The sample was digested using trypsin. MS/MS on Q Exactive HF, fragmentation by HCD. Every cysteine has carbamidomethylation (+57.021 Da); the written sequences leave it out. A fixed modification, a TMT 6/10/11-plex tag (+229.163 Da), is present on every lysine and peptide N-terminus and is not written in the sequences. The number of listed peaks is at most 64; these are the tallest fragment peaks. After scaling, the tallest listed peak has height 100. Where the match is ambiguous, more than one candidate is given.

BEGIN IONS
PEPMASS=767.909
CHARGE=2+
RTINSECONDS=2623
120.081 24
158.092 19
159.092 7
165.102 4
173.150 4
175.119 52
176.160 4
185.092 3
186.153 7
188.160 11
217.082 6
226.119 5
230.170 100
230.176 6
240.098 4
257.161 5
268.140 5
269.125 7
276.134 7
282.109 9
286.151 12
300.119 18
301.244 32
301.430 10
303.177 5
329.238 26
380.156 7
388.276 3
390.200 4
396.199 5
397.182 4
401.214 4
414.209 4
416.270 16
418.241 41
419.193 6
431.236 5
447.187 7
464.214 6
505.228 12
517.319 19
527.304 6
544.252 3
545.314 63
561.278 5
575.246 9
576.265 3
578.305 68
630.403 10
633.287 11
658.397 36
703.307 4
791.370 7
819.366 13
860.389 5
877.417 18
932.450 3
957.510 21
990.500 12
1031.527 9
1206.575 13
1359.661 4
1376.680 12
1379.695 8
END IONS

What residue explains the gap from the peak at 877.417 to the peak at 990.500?
The gap is 113.083, which matches leucine or isoleucine (L/I), residue mass 113.084.

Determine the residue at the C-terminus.
R (arginine).

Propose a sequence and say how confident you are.
#1 VSELPSDFQQR (almost certain, 99%)

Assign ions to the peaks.
175.119 -> y1; 303.177 -> y2; 431.236 -> y3; 578.305 -> y4; 877.417 -> y7; 990.500 -> y8; 1206.575 -> y10; 329.238 -> b1; 416.270 -> b2; 545.314 -> b3; 658.397 -> b4; 957.510 -> b7; 158.092 -> y1-NH3; 286.151 -> y2-NH3; 414.209 -> y3-NH3; 561.278 -> y4-NH3; 860.389 -> y7-NH3; 527.304 -> b3-H2O; 301.244 -> a1; 388.276 -> a2; 517.319 -> a3; 630.403 -> a4; 185.092 -> int PS; 217.082 -> int SE; 276.134 -> int FQ; 282.109 -> int PSD-H2O; 300.119 -> int PSD; 447.187 -> int PSDF; 575.246 -> int PSDFQ; 703.307 -> int PSDFQQ; 120.081 -> immonium F; 230.170 -> tag ion

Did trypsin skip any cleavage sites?
None were missed.

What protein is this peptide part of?
Brain-enriched guanylate kinase-associated protein (Begain, Q68EF6), residues 143 to 153.

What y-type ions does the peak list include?
y1, y2, y3, y4, y7, y8 and y10.